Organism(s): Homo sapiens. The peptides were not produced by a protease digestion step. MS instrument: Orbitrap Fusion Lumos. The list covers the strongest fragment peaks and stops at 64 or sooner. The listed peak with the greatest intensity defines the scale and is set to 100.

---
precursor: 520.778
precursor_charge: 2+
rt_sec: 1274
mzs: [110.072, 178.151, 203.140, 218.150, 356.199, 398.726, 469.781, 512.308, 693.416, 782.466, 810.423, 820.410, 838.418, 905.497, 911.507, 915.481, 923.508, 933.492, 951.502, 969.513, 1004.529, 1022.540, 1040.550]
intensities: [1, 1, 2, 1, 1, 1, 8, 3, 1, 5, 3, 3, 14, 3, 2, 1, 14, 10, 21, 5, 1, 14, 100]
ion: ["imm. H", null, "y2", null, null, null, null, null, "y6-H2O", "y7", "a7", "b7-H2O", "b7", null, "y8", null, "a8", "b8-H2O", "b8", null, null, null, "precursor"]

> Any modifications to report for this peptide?
Modifications to report: none.

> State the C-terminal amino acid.
A, alanine.

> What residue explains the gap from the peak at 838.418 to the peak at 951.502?
The separation is 113.084, consistent with leucine or isoleucine (L/I) at residue mass 113.084.

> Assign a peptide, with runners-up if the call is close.
EEARKSHLA, 99%

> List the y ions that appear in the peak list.
y2, y7 and y8.

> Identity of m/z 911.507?
The peak at m/z 911.507 comes from y8, that is, the last 8 residues (EARKSHLA), charge 1+.

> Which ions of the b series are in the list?
b7 and b8.

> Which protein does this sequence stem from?
Apoptotic chromatin condensation inducer in the nucleus (ACIN1, Q9UKV3), residues 345 to 353.